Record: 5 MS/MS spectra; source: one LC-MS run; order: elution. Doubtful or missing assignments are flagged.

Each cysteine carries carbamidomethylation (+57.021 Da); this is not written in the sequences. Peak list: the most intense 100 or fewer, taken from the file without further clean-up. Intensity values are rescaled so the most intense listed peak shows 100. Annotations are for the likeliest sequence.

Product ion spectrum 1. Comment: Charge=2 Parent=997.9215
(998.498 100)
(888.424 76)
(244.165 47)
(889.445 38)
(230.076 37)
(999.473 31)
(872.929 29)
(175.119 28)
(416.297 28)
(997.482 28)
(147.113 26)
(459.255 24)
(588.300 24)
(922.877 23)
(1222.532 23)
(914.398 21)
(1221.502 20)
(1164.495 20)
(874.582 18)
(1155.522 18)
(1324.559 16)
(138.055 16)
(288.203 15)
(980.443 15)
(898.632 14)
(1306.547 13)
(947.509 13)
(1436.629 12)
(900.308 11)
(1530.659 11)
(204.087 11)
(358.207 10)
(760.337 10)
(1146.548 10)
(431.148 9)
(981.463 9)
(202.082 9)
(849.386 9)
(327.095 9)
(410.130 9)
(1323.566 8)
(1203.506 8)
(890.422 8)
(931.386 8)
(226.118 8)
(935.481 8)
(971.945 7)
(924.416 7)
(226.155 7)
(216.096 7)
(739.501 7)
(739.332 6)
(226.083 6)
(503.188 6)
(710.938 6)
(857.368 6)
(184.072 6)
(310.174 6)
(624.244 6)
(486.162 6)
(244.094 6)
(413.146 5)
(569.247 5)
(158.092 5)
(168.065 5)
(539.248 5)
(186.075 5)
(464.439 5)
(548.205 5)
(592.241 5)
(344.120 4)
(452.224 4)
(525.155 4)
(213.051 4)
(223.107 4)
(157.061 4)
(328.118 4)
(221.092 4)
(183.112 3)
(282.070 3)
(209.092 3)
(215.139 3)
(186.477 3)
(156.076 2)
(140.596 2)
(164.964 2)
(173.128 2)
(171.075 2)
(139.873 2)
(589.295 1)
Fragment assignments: 147.113 y1 | 244.165 y2 | 358.207 y3 | 459.255 y4 | 588.300 y5 | 980.443 y8 | 1323.566 y11 | 1436.629 y12 | 230.076 b2 | 344.120 b3 | 431.148 b4 | 226.155 y2-H2O | 213.051 b2-NH3 | 327.095 b3-NH3 | 413.146 b4-H2O | 202.082 a2
Candidate peptides:
1. NDNSQIDNNN[Deamidated]NYETNPK: low, 55%
2. NDNSQIDNNNN[Deamidated]YETNPK: very low, 35%
Positional isomers that this scan does not fully resolve.

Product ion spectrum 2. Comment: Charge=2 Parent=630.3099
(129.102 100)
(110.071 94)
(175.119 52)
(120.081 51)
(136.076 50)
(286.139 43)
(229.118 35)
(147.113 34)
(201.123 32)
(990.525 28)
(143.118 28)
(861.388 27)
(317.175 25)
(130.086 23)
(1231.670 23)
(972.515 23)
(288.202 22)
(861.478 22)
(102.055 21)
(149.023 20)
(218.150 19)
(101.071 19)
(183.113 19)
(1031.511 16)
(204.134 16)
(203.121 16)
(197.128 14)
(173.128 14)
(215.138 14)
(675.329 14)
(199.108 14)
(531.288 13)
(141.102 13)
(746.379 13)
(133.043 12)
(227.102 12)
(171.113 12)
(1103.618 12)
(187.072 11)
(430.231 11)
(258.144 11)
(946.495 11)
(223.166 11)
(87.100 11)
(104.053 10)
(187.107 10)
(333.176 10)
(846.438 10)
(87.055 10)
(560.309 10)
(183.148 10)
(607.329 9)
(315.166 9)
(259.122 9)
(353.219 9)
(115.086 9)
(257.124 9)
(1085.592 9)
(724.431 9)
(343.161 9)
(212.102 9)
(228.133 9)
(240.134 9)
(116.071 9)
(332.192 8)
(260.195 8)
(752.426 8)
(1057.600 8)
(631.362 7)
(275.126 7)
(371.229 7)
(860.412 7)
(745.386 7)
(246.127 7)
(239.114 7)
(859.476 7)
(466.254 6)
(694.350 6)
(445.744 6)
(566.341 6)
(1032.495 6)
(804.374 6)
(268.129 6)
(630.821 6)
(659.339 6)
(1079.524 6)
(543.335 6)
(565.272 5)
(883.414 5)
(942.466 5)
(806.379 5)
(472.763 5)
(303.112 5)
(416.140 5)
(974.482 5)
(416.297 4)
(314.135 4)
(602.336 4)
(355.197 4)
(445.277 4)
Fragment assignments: 147.113 y1 | 218.150 y2 | 332.192 y3 | 445.277 y4 | 560.309 y5 | 675.329 y6 | 804.374 y7 | 861.388 y8 | 974.482 y9 | 229.118 b2 | 286.139 b3 | 129.102 y1-H2O | 130.086 y1-NH3 | 315.166 y3-NH3 | 268.129 b3-H2O | 201.123 a2 | 258.144 a3 | 228.133 int GLG | 343.161 int DLN | 87.055 N immonium | 102.055 E immonium
Candidate peptides:
1. LDGLGEN[Deamidated]DLNAK: very high, 98%
Monoisotopic mass: 1258.6041 Da

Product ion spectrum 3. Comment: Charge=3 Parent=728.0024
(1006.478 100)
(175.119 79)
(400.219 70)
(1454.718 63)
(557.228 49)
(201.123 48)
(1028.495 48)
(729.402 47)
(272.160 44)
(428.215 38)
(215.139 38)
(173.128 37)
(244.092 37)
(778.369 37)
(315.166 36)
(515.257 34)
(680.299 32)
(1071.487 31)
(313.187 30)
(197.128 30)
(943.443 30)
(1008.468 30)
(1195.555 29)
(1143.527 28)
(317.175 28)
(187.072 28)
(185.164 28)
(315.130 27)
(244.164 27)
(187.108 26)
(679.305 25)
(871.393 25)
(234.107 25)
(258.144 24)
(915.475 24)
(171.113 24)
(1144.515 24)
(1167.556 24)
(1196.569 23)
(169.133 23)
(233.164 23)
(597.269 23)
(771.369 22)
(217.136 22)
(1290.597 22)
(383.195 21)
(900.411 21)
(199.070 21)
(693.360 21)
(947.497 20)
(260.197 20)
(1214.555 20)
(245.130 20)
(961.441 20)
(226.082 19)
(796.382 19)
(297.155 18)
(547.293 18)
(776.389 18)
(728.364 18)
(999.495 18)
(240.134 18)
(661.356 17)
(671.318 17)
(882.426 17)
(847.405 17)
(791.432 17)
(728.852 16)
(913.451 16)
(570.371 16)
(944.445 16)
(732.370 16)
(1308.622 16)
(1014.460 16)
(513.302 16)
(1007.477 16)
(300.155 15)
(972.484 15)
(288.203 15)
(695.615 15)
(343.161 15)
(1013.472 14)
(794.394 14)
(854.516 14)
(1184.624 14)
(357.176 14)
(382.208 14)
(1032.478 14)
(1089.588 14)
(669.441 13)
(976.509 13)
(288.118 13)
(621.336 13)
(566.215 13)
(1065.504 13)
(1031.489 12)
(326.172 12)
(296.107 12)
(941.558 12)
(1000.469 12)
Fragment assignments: 234.107 y2 | 557.228 y5 | 771.369 y7 | 900.411 y8 | 1028.495 y9 | 1143.527 y10 | 1290.597 y11 | 1013.472 y18++
Candidate peptides:
1. VGN[Deamidated]GLGEYTFDKETLHGESQ: moderate, 75%

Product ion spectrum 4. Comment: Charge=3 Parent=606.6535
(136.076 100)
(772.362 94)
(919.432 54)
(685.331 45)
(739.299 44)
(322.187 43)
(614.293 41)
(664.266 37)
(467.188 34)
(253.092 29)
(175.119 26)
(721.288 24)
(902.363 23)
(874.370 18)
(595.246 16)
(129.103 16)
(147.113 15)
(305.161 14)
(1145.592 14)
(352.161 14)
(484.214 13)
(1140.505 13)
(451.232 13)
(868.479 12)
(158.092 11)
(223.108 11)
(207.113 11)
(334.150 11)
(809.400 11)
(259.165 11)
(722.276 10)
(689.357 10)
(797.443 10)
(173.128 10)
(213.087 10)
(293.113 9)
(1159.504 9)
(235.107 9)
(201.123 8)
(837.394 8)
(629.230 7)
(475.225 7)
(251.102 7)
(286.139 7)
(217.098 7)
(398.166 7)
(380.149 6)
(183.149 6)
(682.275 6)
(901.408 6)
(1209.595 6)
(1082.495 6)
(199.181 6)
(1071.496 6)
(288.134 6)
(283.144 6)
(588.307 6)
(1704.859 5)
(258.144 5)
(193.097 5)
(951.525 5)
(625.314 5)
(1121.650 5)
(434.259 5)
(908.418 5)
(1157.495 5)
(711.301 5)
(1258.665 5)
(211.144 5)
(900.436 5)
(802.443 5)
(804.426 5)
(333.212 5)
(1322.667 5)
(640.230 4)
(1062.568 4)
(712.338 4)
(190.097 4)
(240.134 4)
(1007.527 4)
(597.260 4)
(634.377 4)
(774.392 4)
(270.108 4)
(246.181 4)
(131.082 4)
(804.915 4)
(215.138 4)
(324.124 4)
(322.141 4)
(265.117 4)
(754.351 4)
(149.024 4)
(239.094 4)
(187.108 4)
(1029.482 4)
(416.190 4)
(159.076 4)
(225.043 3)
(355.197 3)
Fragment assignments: 147.113 y1 | 246.181 y2 | 333.212 y3 | 434.259 y4 | 634.377 y6 | 797.443 y7 | 868.479 y8 | 1062.568 y10 | 1209.595 y11 | 1322.667 y12 | 1704.859 y16 | 211.144 b2 | 129.103 y1-H2O | 1145.592 y11-CH4SO | 183.149 a2 | 136.076 Y immonium
Candidate peptides:
1. LPN[Deamidated]GLIM[Oxidation]GHAYSITSVK: high, 90%
Monoisotopic mass: 1816.9393 Da

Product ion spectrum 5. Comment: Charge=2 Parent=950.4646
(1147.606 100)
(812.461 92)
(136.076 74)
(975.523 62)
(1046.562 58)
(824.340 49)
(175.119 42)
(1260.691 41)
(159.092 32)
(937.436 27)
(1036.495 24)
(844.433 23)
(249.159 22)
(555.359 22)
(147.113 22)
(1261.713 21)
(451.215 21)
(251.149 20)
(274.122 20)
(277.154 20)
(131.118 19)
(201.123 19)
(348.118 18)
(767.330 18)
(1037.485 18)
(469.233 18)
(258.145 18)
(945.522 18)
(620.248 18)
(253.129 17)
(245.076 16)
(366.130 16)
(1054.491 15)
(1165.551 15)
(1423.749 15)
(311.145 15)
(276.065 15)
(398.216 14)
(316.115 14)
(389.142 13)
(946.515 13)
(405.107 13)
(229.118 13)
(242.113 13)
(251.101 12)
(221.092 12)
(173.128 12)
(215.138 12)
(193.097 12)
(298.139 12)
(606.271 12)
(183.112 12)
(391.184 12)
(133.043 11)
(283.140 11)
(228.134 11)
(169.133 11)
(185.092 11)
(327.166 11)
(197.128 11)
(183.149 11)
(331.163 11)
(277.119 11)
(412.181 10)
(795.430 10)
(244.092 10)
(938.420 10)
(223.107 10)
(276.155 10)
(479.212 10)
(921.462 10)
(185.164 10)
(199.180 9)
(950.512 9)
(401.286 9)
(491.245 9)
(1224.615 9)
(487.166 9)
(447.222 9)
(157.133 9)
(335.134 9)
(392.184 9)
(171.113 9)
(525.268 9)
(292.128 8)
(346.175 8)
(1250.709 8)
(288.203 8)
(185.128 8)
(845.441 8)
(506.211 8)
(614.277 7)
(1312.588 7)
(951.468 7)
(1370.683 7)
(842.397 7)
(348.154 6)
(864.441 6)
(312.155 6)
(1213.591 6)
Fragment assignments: 147.113 y1 | 276.155 y2 | 844.433 y8 | 1260.691 y12 | 1423.749 y13 | 274.122 b2 | 258.145 y2-H2O | 1037.485 b9-H2O | 133.043 C(cam) immonium | 136.076 Y immonium | 845.441 y8 M+1
Candidate peptides:
1. LCSDYGVLFPDGVSLEK at M+1: low, 55%

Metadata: The biological material was derived from Schistosoma mansoni. Experimental condition: material: male posterior third (back end); time: adult, 45 days after mouse infection; sex: male. The proteins underwent trypsin digestion.